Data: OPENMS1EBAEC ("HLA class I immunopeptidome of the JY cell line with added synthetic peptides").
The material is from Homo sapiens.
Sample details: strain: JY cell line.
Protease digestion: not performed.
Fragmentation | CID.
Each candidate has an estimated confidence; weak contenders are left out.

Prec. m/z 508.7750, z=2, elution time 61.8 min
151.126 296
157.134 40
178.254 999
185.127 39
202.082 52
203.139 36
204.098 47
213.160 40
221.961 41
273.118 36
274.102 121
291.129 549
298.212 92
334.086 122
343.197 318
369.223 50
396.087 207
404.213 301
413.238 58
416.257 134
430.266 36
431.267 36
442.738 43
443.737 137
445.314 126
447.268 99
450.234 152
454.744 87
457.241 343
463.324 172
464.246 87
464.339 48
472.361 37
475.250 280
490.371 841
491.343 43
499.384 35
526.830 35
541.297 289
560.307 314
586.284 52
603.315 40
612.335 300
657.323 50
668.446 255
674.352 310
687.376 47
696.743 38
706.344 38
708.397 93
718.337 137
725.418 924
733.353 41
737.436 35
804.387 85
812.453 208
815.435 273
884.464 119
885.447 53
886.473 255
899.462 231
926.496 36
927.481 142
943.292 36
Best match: VLAFENPQV (prob. 0.99)
Monoisotopic mass: 1015.5338 Da | Precursor error: +1.6 ppm | Intensity explained: 17% | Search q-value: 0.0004 | Source protein: Armadillo repeat-containing protein 8 (ARMC8, Q8IUR7) | Precursor neutral mass: 1015.535 Da | Residues whose order the peaks leave open: V1-L2, P7-Q8
Peak identities: 457.241 [y4], 343.197 [y3], 560.307 [b5], 674.352 [b6], 899.462 [b8], 804.387 [y7], 586.284 [y5], 657.323 [b6-NH3], 733.353 [y6], 213.160 [b2], 431.267 [b4]